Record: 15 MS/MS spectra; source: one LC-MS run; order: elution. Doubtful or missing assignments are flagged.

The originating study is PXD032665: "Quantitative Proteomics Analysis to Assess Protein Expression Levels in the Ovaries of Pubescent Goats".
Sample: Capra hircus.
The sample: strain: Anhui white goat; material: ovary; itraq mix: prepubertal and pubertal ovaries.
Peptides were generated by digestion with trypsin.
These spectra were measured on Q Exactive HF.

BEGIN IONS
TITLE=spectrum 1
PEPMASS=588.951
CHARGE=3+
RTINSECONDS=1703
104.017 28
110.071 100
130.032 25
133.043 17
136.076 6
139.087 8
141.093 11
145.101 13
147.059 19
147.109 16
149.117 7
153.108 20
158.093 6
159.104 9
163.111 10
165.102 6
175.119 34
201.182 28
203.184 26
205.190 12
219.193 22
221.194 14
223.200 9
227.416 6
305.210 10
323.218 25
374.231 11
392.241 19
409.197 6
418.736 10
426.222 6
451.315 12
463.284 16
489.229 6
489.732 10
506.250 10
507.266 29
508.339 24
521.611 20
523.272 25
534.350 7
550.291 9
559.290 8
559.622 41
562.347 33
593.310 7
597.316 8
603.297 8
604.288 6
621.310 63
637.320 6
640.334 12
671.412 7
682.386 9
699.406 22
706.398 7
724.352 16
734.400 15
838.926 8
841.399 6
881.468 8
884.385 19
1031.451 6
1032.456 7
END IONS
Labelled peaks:
175.119,y1 +R
426.222,y3 +NH
523.272,y4 +P
637.320,y5 +N
724.352,y6 +S
884.385,y7 +C(+57.02)
1031.451,y8 +F
392.241,b1 +(+304.21)-S
507.266,b2 +N(+0.98)
621.310,b3 +N
734.400,b4 +I
881.468,b5 +F
158.093,y1-NH3
409.197,y3-NH3
506.250,y4-NH3
603.297,b3-H2O
604.288,b3-NH3
593.310,a3
110.071,imm. H
133.043,imm. C(cam)
1032.456,y8 isotope
Rank 1: (+304.21)-SN(+0.98)NIFC(+57.02)SNPNHR (prob. 0.80); alternatively (+304.21)-SNN(+0.98)IFC(+57.02)SNPNHR (prob. 0.20)

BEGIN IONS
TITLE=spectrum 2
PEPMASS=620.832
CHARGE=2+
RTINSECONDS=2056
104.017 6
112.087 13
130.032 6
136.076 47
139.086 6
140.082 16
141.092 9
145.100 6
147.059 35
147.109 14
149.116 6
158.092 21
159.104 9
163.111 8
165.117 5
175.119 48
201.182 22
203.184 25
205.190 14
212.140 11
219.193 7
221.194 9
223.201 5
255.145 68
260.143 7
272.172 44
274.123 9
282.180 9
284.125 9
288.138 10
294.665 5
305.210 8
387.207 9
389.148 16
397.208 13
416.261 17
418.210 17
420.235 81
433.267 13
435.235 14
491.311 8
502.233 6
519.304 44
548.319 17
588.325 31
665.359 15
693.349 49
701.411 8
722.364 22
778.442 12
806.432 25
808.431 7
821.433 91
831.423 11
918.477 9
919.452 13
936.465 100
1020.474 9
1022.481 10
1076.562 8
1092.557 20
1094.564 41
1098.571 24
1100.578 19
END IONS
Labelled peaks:
175.119,y1 +R
272.172,y2 +P
435.235,y3 +Y
548.319,y4 +L
722.364,y5 +C(+71.04)
821.433,y6 +V
420.235,b1 +(+304.21)-D
519.304,b2 +V
693.349,b3 +C(+71.04)
806.432,b4 +L
158.092,y1-NH3
255.145,y2-NH3
418.210,y3-NH3
491.311,a2
665.359,a3
778.442,a4
260.143,internal C(+71.04)L-CO
274.123,internal VC(+71.04)
288.138,internal C(+71.04)L
387.207,internal VC(+71.04)L
112.087,imm. R-NH3
136.076,imm. Y
305.210,cleaved tag
Rank 1: (+304.21)-DVC(+71.04)LYPR (prob. 0.90)
Backbone bonds with an ion: 6 of 6

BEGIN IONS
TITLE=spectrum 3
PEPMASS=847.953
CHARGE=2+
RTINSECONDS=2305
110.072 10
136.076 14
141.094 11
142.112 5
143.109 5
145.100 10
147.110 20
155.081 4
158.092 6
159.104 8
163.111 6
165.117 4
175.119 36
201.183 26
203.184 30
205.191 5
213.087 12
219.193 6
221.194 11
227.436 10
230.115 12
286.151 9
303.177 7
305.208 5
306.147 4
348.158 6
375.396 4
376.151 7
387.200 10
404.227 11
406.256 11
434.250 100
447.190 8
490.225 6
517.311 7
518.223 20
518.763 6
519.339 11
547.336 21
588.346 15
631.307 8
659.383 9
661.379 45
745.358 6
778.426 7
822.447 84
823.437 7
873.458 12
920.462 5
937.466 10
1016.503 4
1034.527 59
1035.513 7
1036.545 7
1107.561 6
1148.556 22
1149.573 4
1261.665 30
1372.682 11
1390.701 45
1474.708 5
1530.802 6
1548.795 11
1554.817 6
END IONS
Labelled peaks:
175.119,y1 +R
303.177,y2 +Q
404.227,y3 +T
517.311,y4 +I
588.346,y5 +A
659.383,y6 +A
822.447,y7 +Y
937.466,y8 +D
1034.527,y9 +P
1148.556,y10 +N
1261.665,y11 +L
434.250,b1 +(+304.21)-E
547.336,b2 +L
661.379,b3 +N
873.458,b5 +PD
1036.545,b6 +Y
1107.561,b7 +A
158.092,y1-NH3
286.151,y2-NH3
387.200,y3-NH3
920.462,y8-NH3
1016.503,y9-H2O
406.256,a1
519.339,a2
213.087,internal PD
230.115,internal TQ
306.147,internal YAA
376.151,internal PDY
447.190,internal PDYA
518.223,internal PDYAA
631.307,internal PDYAAI
136.076,imm. Y
Rank 1: (+304.21)-ELNPDYAAITQR (prob. 0.99)
Backbone bonds with an ion: 11 of 11

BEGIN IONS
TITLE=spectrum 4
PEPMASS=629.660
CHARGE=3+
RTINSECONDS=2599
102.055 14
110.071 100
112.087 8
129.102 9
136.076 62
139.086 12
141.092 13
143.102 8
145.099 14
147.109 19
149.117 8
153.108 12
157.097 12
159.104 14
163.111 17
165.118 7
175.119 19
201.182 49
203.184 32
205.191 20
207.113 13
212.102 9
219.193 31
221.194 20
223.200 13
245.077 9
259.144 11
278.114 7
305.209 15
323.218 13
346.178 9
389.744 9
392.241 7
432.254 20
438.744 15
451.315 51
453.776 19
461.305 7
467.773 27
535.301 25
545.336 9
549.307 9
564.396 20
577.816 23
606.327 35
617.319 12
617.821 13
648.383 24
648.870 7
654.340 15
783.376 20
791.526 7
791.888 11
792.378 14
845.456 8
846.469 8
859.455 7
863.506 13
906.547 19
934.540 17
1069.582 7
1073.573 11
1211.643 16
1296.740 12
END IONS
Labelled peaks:
175.119,y1 +R
346.178,y4 +GGG
438.744,y9^2
617.319,y12^2 +EVE
392.241,b1 +(+304.21)-S
654.340,b3 +FD
783.376,b4 +E
859.455,y9-NH3
102.055,imm. E
112.087,imm. R-NH3
617.821,y12^2 isotope
Rank 1: (+304.21)-SFDEVEGVFGR(+14.02)GGGR (prob. 0.35)

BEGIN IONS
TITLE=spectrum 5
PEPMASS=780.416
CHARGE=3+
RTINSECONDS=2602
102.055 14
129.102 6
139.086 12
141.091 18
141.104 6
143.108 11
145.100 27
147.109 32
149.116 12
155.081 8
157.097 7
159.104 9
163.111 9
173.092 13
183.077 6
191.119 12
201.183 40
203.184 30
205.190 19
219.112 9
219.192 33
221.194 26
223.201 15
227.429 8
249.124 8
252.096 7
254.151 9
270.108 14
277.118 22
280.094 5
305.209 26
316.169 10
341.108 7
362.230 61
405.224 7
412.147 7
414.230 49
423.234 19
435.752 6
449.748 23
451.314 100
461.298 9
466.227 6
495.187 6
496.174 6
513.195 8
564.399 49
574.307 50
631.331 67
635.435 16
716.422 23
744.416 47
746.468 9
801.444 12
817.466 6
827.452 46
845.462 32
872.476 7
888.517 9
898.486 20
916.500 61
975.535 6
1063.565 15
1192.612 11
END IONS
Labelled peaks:
451.314,y1 +K(+304.21)
564.399,y2 +I
635.435,y3 +A
746.468,y4 +Q(-17.03)
975.535,y6 +DN
362.230,b1 +(+304.21)-G
574.307,b3 +PD
631.331,b4 +G
744.416,b5 +L
845.462,b6 +T
916.500,b7 +A
1063.565,b8 +F
1192.612,b9 +E
827.452,b6-H2O
898.486,b7-H2O
716.422,a5
817.466,a6
155.081,internal Q(-17.03)A-CO
173.092,internal TA
183.077,internal Q(-17.03)A
219.112,internal AF
270.108,internal PDG
277.118,internal FE
341.108,internal DNQ(-17.03)
412.147,internal DNQ(-17.03)A
102.055,imm. E
305.209,cleaved tag
Rank 1: (+304.21)-GPDGLTAFEATDNQ(-17.03)AIK(+304.21) (prob. 0.40); alternatively (+304.21)-GPDGLTAFEATDN(-17.03)QAIK(+304.21) (prob. 0.35)

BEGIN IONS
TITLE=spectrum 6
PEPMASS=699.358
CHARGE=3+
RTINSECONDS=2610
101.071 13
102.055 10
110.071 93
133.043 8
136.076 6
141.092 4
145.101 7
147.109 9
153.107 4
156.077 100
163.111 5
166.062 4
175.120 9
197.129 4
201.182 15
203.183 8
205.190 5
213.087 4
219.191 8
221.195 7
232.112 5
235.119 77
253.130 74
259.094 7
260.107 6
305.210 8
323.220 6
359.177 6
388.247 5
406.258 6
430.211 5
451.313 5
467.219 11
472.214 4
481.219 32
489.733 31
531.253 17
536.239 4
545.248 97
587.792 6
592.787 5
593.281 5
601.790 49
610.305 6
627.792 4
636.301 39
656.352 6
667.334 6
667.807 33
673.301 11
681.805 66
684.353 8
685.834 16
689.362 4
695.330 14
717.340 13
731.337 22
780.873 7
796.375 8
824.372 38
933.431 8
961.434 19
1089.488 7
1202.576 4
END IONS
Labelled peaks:
156.077,y1 +H
253.130,y2 +P
406.258,b1 +(+304.21)-T
695.330,b3 +C(+57.02)E
824.372,b4 +E
961.434,b5 +H
481.219,b5^2
1089.488,b6 +Q
545.248,b6^2
1202.576,b7 +L
601.790,b7^2
681.805,b8^2 +C(+57.02)
731.337,b9^2 +V
780.873,b10^2 +V
235.119,y2-H2O
472.214,b5-H2O^2
536.239,b6-H2O^2
592.787,b7-H2O^2
593.281,b7-NH3^2
667.334,a3
796.375,a4
933.431,a5
232.112,internal C(+57.02)V-CO
260.107,internal C(+57.02)V
430.211,internal C(+57.02)VVA
101.071,imm. Q
102.055,imm. E
110.071,imm. H
133.043,imm. C(cam)
305.210,cleaved tag
Rank 1: (+304.21)-TC(+57.02)EEHQLC(+57.02)VVAVLPH (prob. 0.99)
Backbone bonds with an ion: 11 of 14

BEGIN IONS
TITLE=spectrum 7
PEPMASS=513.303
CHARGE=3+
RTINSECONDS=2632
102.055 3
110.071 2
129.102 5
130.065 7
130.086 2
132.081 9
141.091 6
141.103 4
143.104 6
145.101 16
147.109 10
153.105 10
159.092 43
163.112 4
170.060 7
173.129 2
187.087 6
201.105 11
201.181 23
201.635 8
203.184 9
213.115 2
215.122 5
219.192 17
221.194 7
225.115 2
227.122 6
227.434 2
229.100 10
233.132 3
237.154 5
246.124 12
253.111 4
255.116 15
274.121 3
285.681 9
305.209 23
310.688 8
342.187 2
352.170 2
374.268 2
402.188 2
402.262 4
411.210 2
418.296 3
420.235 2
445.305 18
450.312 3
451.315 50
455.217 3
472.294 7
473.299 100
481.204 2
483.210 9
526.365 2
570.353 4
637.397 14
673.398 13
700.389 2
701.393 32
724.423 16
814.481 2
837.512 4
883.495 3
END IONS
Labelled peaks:
451.315,y1 +K(+304.21)
637.397,y2 +W
724.423,y3 +S
837.512,y4 +I
402.262,b1 +(+304.21)-P
473.299,b2 +A
570.353,b3 +P
701.393,b4 +M
814.481,b5 +I
310.688,y2-NH3^2
883.495,b6-H2O
374.268,a1
445.305,a2
673.398,a4
201.105,internal PM-CO
229.100,internal PM
159.092,imm. W
305.209,cleaved tag
Rank 1: (+304.21)-PAPMISWK(+304.21) (prob. 0.99)
Backbone bonds with an ion: 7 of 7

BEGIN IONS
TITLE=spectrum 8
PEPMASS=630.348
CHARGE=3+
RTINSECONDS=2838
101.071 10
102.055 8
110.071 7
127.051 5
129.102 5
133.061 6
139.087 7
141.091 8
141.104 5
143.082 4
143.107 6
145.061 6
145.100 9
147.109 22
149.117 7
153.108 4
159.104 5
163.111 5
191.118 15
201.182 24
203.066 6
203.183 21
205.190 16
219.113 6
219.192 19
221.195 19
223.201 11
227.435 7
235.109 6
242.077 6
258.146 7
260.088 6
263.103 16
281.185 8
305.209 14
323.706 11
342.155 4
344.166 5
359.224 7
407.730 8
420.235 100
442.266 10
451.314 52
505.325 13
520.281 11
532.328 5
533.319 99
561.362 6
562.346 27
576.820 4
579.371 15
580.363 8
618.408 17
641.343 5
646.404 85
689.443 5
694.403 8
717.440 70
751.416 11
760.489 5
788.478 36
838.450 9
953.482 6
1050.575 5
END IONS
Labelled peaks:
451.314,y1 +K(+304.21)
579.371,y2 +Q
694.403,y3 +D
751.416,y4 +G
838.450,y5 +S
953.482,y6 +D
420.235,b1 +(+304.21)-D
533.319,b2 +L
646.404,b3 +L
717.440,b4 +A
788.478,b5 +A
1050.575,b7 +FD
561.362,y2-H2O
562.346,y2-NH3
505.325,a2
618.408,a3
689.443,a4
127.051,internal SG-H2O
143.082,internal AA
145.061,internal SG
191.118,internal AF-CO
203.066,internal DS
219.113,internal AF
242.077,internal DSG-H2O
260.088,internal DSG
263.103,internal FD
101.071,imm. Q
305.209,cleaved tag
Rank 1: (+304.21)-DLLAAFDSGDQK(+304.21) with an M+1 precursor (prob. 0.99)
Backbone bonds with an ion: 11 of 11

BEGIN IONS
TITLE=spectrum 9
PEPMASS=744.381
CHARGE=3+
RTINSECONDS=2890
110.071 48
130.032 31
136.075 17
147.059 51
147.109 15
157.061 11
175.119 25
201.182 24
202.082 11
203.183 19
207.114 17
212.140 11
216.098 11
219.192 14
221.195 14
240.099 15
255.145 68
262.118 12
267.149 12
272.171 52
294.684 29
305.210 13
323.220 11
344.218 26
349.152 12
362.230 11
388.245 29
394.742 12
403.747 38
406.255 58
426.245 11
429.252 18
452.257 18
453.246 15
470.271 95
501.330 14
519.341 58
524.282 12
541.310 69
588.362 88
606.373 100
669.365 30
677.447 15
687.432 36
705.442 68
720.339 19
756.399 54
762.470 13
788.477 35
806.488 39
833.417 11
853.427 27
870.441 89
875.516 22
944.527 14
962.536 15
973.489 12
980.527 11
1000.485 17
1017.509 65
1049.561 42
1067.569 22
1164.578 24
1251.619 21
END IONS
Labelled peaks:
175.119,y1 +R
272.171,y2 +P
470.271,y4 +PT
541.310,y5 +A
669.365,y6 +Q
756.399,y7 +S
870.441,y8 +N
1017.509,y9 +F
1164.578,y10 +F
1251.619,y11 +S
406.255,b1 +(+304.21)-T
519.341,b2 +I
606.373,b3 +S
705.442,b4 +V
806.488,b5 +T
980.527,b6 +C(+71.04)
1067.569,b7 +S
255.145,y2-NH3
452.257,y4-H2O
453.246,y4-NH3
524.282,y5-NH3
853.427,y8-NH3
1000.485,y9-NH3
501.330,b2-H2O
588.362,b3-H2O
687.432,b4-H2O
788.477,b5-H2O
962.536,b6-H2O
1049.561,b7-H2O
677.447,a4
202.082,internal NS
216.098,internal SQ
262.118,internal FN
349.152,internal FNS
305.210,cleaved tag
Rank 1: (+304.21)-TISVTC(+71.04)SFFNSQAPTPR (prob. 0.90)
Backbone bonds with an ion: 15 of 16

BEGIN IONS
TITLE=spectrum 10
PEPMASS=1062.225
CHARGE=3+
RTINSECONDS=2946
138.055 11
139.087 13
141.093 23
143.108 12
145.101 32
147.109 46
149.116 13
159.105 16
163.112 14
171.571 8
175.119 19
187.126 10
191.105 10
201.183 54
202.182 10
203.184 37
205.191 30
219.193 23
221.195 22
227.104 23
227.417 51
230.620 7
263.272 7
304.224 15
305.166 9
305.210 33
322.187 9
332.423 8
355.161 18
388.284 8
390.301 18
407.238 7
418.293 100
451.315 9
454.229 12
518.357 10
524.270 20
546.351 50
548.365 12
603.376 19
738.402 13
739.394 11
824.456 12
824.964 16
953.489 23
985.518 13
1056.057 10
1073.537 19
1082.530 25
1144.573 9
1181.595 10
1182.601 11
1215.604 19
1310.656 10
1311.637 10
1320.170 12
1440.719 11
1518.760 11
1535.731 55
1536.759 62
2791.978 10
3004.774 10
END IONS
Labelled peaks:
175.119,y1 +R
322.187,y2 +F
524.270,y4 +AM
738.402,y6 +TL
953.489,y8 +SQ
1082.530,y9 +E
1181.595,y10 +V
1535.731,y13 +PEQ
418.293,b1 +(+304.21)-L
546.351,b2 +Q
603.376,b3 +G
1073.537,b7
1144.573,b8 +A
1215.604,b9 +A
824.456,b10^2 +K(+304.21)
305.166,y2-NH3
1310.656,y21-NH3^2
390.301,a1
518.357,a2
355.161,internal PEQ
454.229,internal PEQV
305.210,cleaved tag
824.964,b10^2 isotope
1182.601,y10 isotope
Rank 1: (+304.21)-LQGPEEDAAK(+304.21)PEQVESQTLAMFR with an M+2 precursor (prob. 0.95)
Backbone bonds with an ion: 14 of 22

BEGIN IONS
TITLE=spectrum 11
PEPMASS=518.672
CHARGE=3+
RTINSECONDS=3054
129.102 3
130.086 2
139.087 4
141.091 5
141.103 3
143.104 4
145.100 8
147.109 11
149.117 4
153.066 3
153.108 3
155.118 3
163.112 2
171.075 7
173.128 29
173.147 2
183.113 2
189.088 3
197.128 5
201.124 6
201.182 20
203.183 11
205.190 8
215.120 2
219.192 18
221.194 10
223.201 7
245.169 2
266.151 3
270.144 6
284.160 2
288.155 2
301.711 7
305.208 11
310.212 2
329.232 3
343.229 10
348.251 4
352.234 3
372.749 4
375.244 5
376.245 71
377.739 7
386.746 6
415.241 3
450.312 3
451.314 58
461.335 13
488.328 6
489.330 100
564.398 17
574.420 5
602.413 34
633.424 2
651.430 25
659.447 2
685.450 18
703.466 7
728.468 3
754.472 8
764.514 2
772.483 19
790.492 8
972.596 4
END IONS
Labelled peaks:
451.314,y1 +K(+304.21)
564.398,y2 +L
651.430,y3 +S
764.514,y4 +L
376.245,b1 +(+304.21)-A
489.330,b2 +L
602.413,b3 +L
703.466,b4 +T
790.492,b5 +S
633.424,y3-H2O
685.450,b4-H2O
772.483,b5-H2O
972.596,b7-H2O
348.251,a1
461.335,a2
574.420,a3
171.075,internal TS-H2O
189.088,internal TS
270.144,internal SLS-H2O
288.155,internal SLS
305.208,cleaved tag
Rank 1: (+304.21)-ALLTSLSLK(+304.21) (prob. 0.99)
Backbone bonds with an ion: 8 of 8

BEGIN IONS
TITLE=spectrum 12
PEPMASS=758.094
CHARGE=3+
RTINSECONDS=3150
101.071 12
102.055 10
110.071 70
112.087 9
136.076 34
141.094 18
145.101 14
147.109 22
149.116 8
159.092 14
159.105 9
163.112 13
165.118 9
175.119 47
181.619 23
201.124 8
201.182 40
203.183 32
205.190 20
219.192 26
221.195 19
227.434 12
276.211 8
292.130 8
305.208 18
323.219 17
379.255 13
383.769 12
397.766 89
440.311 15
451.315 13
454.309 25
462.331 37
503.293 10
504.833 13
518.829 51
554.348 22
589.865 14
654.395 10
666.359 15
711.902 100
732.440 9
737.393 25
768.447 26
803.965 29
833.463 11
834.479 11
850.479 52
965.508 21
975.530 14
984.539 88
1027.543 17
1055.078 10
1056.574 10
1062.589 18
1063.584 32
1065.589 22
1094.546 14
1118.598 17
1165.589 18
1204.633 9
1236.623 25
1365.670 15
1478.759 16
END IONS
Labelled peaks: no assignments
Rank 1: no peptide assigned

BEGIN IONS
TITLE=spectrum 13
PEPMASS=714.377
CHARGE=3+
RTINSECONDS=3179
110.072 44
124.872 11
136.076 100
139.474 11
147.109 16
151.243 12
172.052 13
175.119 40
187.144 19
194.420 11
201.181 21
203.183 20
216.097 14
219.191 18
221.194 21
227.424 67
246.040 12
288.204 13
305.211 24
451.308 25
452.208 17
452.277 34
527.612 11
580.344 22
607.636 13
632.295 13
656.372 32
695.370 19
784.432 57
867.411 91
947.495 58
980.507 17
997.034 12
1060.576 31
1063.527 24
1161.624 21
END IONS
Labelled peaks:
175.119,y1 +R
288.204,y2 +L
656.372,y6
784.432,y7 +Q
947.495,y8 +Y
1060.576,y9 +L
1161.624,y10 +T
452.277,b1 +(+304.21)-F
580.344,b2 +Q
695.370,b3 +D
867.411,b5 +GD
980.507,b6 +L
1063.527,b7-H2O
216.097,internal QS
136.076,imm. Y
305.211,cleaved tag
Rank 1: (+304.21)-FQDGDLTLYQSN(-17.03)AILR (prob. 0.60); alternatively (+304.21)-FQDGDLTLYQ(-17.03)SNAILR (prob. 0.10)

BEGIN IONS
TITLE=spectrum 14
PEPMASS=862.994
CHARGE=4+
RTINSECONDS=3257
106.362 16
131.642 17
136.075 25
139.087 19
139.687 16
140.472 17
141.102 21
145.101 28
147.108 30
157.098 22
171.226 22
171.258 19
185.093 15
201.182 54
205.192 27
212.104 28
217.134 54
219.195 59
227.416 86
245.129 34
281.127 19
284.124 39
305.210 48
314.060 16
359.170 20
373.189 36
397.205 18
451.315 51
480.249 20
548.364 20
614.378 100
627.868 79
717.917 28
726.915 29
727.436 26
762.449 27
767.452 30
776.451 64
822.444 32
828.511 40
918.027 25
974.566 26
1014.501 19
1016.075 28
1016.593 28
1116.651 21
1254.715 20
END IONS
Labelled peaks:
451.315,y1 +K(+304.21)
614.378,y2 +Y
828.511,y4 +TL
822.444,b4
1254.715,b5 +K(+304.21)
627.868,b5^2
726.915,b7^2 +PT
776.451,b8^2 +V
918.027,b11^2 +PEG
974.566,b12^2 +L
717.917,b7-H2O^2
767.452,b8-H2O^2
1016.075,b13-H2O^2
284.124,internal PEG
397.205,internal PEGL
136.075,imm. Y
305.210,cleaved tag
Rank 1: (+304.21)-TE(+14.02)C(+57.02)LK(+304.21)PTVPEGLTLSPFQTLYK(+304.21) (prob. 0.40)

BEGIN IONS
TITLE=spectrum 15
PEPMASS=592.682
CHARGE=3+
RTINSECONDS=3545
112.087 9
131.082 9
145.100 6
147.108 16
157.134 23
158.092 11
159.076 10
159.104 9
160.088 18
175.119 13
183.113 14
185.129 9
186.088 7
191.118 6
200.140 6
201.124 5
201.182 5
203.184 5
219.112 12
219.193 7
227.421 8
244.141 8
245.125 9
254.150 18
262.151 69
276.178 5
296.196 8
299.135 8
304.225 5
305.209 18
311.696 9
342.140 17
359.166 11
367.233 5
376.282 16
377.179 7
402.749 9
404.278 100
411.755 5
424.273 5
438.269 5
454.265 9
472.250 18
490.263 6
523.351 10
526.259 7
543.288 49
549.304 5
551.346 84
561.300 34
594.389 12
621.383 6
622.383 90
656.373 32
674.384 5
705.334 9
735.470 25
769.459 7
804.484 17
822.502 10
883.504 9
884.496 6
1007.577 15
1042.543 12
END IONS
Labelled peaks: no assignments
Rank 1: unidentified